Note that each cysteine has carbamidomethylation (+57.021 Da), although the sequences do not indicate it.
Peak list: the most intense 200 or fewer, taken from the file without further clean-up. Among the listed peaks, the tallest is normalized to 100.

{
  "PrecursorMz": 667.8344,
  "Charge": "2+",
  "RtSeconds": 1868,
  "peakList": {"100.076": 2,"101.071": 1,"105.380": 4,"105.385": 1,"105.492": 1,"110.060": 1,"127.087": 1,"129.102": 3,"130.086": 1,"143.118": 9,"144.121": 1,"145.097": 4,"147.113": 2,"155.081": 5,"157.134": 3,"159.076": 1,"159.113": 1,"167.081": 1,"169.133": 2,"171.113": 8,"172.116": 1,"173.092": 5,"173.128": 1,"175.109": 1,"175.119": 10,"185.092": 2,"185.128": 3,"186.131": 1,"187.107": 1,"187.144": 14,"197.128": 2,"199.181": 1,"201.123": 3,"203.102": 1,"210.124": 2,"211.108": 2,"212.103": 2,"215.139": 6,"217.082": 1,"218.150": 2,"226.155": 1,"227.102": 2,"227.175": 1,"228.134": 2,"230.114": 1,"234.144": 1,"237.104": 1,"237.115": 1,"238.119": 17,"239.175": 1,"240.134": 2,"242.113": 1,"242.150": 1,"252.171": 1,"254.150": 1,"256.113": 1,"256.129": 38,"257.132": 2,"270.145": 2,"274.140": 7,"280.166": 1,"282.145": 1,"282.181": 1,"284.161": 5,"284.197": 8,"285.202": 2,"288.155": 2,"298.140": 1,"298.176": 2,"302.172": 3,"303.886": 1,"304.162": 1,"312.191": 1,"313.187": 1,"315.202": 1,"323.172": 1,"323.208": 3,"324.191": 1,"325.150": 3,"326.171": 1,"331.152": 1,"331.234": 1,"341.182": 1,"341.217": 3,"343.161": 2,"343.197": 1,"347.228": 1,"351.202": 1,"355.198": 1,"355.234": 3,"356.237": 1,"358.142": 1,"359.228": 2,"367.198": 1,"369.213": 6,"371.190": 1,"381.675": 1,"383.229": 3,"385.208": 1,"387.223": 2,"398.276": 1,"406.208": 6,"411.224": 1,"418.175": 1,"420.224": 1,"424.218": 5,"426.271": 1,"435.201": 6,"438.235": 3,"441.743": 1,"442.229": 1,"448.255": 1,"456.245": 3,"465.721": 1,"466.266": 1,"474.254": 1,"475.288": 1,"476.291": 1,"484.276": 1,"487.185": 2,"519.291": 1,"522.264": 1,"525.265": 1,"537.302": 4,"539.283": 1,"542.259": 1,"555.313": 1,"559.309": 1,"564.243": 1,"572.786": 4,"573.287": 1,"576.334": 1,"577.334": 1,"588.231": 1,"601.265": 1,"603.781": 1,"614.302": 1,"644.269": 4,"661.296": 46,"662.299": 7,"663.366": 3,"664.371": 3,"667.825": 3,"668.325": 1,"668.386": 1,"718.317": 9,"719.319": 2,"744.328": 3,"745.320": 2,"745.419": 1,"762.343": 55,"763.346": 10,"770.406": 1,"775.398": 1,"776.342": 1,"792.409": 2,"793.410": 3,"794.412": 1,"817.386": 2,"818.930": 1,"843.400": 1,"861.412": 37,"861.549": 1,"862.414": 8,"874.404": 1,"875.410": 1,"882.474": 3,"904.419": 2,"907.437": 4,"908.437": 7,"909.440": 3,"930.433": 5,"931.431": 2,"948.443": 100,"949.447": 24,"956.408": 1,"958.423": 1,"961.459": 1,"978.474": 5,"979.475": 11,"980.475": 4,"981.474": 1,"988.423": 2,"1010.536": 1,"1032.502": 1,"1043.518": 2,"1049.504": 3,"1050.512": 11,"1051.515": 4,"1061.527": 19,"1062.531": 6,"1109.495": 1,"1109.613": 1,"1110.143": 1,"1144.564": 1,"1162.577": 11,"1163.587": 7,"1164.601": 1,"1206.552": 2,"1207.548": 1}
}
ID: ATTLSVTPEMER
ID confidence: almost certain, 99%
Other contenders: none in contention
Modifications: none | Calculated mass: 1333.6548 Da | Precursor mass error: -0.4 ppm | Explained intensity: 65% | Cleavages seen: 10 of 11 | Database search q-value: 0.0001 | Order taken from the database: A1-T2
Peak identities: 145.097 a2, 155.081 b2-18, 159.113 SV-28 internal, 173.092 b2, 173.128 LS-28 internal, 175.109 TT-28 internal, 175.119 y1, 185.092 TT-18 internal, 187.107 SV internal, 187.144 TL-28 internal, 197.128 TL-18 internal, 201.123 LS internal, 203.102 TT internal, 215.139 TL internal, 227.102 PE internal, 256.129 b3-18, 257.132 b3-18 isotope, 270.145 SVT-18 internal, 274.140 b3, 280.166 VTP-18 internal, 284.161 TLS-18 internal, 288.155 SVT internal, 298.176 VTP internal, 302.172 TLS internal, 304.162 y2, 358.142 PEM internal, 359.228 a4, 369.213 b4-18, 381.675 y6(2+), 385.208 SVTP internal, 387.223 b4, 418.175 y3-17, 435.201 y3, 456.245 b5-18, 465.721 y8-18(2+), 474.254 b5, 487.185 PEME internal, 522.264 y9-18(2+), 555.313 b6-18, 564.243 y4, 572.786 y10-18(2+), 573.287 y10-18(2+) isotope, 644.269 y5-17, 661.296 y5, 662.299 y5 isotope, 744.328 y6-18, 745.320 y6-17, 762.343 y6, 763.346 y6 isotope, 843.400 y7-18, 861.412 y7, 862.414 y7 isotope, 930.433 y8-18, 931.431 y8-18 isotope, 948.443 y8, 949.447 y8 isotope, 1043.518 y9-18, 1061.527 y9, 1062.531 y9 isotope, 1144.564 y10-18, 1162.577 y10, 1163.587 y10 isotope
Looks chimeric with: GILAADESTGSIAK [z=2] - 147.113 y1, 171.113 b2, 218.150 y2, 284.197 b3, 331.234 y3, 355.234 b4, 426.271 b5, 475.288 y5, 576.334 y6, 663.366 y7, 792.409 y8, 907.437 y9, 978.474 y10, 1049.504 y11

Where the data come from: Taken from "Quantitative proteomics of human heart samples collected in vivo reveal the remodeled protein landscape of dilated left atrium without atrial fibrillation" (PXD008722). Taxon: Homo sapiens. The sample: material: right atrium biopsy; clinical group: mitral valve regurgitation; fraction: 10. Digested with trypsin. Mass spectrometer Q Exactive, fragmentation HCD.